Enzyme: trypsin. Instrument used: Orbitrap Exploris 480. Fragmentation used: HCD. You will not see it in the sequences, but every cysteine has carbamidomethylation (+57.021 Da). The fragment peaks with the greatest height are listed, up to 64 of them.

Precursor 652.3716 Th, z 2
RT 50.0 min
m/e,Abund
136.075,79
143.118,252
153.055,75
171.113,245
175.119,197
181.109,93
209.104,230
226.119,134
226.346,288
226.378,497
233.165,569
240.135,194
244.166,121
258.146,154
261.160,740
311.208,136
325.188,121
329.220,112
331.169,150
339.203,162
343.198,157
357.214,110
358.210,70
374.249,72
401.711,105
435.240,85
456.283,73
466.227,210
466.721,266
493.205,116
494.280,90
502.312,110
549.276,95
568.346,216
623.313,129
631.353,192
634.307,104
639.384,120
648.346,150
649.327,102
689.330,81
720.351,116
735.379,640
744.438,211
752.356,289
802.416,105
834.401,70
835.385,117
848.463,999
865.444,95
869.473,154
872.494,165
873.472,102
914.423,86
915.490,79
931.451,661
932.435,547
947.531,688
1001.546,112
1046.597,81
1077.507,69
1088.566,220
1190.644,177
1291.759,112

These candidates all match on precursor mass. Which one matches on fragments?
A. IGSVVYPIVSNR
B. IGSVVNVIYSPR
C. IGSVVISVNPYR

Choose C, IGSVVISVNPYR. Count the b and y ions that match: 10 for A, 9 for B and 13 for C.

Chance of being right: 0.99
Assigned peaks:
175.12,y1+ +R
435.24,y3+ +PY
549.28,y4+ +N
648.35,y5+ +V
735.38,y6+ +S
848.46,y7+ +I
947.53,y8+ +V
1046.60,y9+ +V
1190.64,y11+ +GS
171.11,b2+ +IG
258.15,b3+ +S
357.21,b4+ +V
456.28,b5+ +V
240.14,b3-H2O+
339.20,b4-H2O+
143.12,a2+
329.22,a4+
343.20,int. GSVV
136.08,imm. Y